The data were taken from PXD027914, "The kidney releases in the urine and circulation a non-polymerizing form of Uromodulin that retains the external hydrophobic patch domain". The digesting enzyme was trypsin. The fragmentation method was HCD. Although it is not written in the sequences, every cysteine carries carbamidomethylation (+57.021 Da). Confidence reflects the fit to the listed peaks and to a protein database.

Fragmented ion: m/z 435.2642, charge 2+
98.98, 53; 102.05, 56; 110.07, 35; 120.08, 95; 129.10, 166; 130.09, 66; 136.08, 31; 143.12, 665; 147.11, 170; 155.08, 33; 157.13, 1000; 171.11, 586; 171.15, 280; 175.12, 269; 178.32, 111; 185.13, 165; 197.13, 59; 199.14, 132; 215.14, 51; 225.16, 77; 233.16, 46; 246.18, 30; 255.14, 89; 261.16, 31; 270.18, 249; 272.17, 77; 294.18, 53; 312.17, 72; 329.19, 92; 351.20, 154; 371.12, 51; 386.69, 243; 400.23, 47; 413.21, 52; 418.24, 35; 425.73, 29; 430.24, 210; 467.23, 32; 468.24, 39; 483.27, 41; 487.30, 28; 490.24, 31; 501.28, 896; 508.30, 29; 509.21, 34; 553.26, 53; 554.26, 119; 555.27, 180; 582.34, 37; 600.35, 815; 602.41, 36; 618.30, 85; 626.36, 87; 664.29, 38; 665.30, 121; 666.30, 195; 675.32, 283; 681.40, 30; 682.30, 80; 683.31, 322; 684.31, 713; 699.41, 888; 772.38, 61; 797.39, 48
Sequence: AVVVATGPR (99%)
Formula: C38H68N12O11; Theoretical neutral mass: 868.5131 Da; Matched intensity: 50%; Backbone bonds with an ion: 7 of 8; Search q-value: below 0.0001
Peak assignments: 143.12: a2+, 155.08: int(GP), 171.11: b2+, 171.15: int(VV-CO), 175.12: y1+, 199.14: int(VV), 255.14: y2-NH3+, 270.18: b3+, 272.17: y2+, 312.17: y3-NH3+, 329.19: y3+, 413.21: y4-NH3+, 430.24: y4+, 483.27: y5-H2O+, 501.28: y5+, 582.34: y6-H2O+, 600.35: y6+, 681.40: y7-H2O+, 699.41: y7+
Likely co-fragmented peptide: VPGGASMPR/2 at m/z 436.23, with 197.13: b2+, 490.24: y4+, 618.30: y6+, 675.32: y7+, 772.38: y8+